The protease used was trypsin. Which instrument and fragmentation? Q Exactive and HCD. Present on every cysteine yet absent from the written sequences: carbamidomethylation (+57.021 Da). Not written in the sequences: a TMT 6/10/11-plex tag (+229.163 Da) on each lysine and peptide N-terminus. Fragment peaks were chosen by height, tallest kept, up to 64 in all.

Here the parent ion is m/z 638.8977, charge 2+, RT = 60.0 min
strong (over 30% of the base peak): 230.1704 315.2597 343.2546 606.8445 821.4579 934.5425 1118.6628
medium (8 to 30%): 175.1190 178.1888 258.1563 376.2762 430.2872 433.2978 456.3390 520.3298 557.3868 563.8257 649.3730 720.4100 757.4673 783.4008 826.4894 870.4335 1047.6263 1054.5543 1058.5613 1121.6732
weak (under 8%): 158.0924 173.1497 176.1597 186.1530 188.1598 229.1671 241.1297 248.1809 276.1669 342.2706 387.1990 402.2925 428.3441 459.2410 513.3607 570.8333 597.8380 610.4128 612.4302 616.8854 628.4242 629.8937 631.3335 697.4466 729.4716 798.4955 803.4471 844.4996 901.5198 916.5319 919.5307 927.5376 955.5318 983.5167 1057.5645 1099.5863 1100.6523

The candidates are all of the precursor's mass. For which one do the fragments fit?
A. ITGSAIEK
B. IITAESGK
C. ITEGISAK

B = IITAESGK. A count of matched b and y ions gives 4 for A, 14 for B and 4 for C.

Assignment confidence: 0.99
Interpreted peaks: [(230.1704, "whole tag"), (315.2597, "a1"), (343.2546, "b1"), (376.2762, "y1"), (428.3441, "a2"), (433.2978, "y2"), (456.3390, "b2"), (520.3298, "y3"), (557.3868, "b3"), (610.4128, "b4-18"), (628.4242, "b4"), (629.8937, "precursor-18^2+"), (649.3730, "y4"), (720.4100, "y5"), (729.4716, "a5"), (757.4673, "b5"), (803.4471, "y6-18"), (821.4579, "y6"), (826.4894, "b6-18"), (844.4996, "b6"), (901.5198, "b7"), (916.5319, "y7-18"), (934.5425, "y7")]